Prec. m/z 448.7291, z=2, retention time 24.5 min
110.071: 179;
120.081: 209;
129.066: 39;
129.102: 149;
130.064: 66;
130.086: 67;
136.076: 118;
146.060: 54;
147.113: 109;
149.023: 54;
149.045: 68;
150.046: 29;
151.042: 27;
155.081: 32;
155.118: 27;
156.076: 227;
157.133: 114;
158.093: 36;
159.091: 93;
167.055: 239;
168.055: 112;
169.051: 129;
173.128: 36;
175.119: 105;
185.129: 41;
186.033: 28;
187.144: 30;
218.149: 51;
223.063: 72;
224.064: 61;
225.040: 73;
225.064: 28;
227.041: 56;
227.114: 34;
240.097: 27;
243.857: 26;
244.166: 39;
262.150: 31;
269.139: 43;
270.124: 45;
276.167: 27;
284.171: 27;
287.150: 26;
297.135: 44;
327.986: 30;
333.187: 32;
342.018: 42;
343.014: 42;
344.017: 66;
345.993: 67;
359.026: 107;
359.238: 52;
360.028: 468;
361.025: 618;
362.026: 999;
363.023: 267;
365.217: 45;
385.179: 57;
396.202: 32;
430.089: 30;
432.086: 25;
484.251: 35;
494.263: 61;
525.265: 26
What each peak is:
imm(F): 120.081
y1-H2O: 129.102
a2: 157.133
y1: 147.113
imm(W): 159.091
y1-NH3: 130.086
y4: 494.263
y2: 218.149
y3: 365.217
b2: 185.129
Peptide call: LAW[Dioxidation]EFAK - 40%

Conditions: Peptides were generated by digestion with trypsin. Fragmentation: HCD; instrument: Q Exactive.